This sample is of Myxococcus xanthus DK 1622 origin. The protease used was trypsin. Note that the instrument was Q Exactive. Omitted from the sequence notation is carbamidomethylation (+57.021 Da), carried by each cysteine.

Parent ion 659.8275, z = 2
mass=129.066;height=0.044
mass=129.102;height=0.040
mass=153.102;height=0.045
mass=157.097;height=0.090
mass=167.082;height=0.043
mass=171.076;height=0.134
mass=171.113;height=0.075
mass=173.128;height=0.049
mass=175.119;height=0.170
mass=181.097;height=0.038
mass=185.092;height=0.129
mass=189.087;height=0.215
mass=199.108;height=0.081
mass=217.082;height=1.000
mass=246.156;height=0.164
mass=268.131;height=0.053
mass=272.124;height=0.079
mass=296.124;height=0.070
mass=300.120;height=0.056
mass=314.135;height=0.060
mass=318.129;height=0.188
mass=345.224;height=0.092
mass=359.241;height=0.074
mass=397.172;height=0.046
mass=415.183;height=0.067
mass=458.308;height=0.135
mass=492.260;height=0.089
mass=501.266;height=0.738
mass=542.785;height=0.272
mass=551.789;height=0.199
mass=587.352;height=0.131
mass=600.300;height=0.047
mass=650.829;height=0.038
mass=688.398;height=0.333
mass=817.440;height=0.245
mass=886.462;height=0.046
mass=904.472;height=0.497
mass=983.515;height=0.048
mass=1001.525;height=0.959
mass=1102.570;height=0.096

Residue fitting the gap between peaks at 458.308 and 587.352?
Observed difference: 129.044. Matching residue: glutamate (E). Residue mass: 129.043.

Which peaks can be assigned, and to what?
157.097 -> internal PS-CO, 167.082 -> internal PS-H2O, 171.113 -> internal VA, 175.119 -> y1, 181.097 -> internal TP-H2O, 185.092 -> internal PS, 189.087 -> a2, 199.108 -> internal TP, 217.082 -> b2, 246.156 -> y2, 296.124 -> internal DTP-H2O, 300.120 -> b3-H2O, 314.135 -> internal DTP, 318.129 -> b3, 345.224 -> y3, 397.172 -> b4-H2O, 415.183 -> b4, 458.308 -> y4, 492.260 -> y9-H2O++, 501.266 -> y9++, 542.785 -> y10-H2O++, 551.789 -> y10++, 587.352 -> y5, 600.300 -> y11-H2O++, 688.398 -> y6, 817.440 -> y7, 886.462 -> y8-H2O, 904.472 -> y8, 983.515 -> y9-H2O, 1001.525 -> y9, 1102.570 -> y10

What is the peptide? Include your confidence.
TDTPSETELVAR (99%)